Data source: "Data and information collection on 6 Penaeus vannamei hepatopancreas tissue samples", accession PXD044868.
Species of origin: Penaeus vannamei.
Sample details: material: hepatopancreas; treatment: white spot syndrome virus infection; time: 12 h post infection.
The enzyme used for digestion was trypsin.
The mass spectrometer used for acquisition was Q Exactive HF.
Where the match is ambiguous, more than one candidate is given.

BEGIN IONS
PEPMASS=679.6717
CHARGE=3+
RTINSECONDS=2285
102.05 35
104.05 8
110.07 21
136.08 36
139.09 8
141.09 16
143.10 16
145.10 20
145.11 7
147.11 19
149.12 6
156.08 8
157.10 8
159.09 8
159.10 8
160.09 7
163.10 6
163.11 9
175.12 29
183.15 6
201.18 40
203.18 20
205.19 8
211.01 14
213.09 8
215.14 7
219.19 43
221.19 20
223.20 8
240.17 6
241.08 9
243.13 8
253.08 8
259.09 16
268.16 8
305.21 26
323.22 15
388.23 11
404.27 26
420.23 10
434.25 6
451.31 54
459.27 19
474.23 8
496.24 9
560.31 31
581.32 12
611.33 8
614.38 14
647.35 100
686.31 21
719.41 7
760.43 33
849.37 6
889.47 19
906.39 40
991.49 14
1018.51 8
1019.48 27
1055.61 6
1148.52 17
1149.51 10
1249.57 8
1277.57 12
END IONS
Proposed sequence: TTDRPDYGLEELSTANVR
Chance of being right: 99%
Next best: none found
Elemental formula: C85H137N25O33
Calculated monoisotopic mass: 2035.9811 Da
Mass error: +6.0 ppm
Bond coverage: 12 of 17
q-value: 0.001
Protein match: Putative biorientation of chromosomes in cell division protein 1-like 1 isoform X4 (C7M84_025252, A0A423TYP1)
Protein's organism: Penaeus vannamei
Precursor neutral mass: 2035.993 Da
Residues the ladder does not order: T1-R4, P5-D6, N16-V17
Assignments: 175.12: y1, 388.23: y3, 459.27: y4, 560.31: y5, 647.35: y6, 760.43: y7, 889.47: y8, 1018.51: y9, 474.23: b4, 686.31: b6, 849.37: b7, 906.39: b8, 1019.48: b9, 1148.52: b10, 1277.57: b11, 991.49: a9, 1249.57: a11, 102.05: imm(E), 136.08: imm(Y)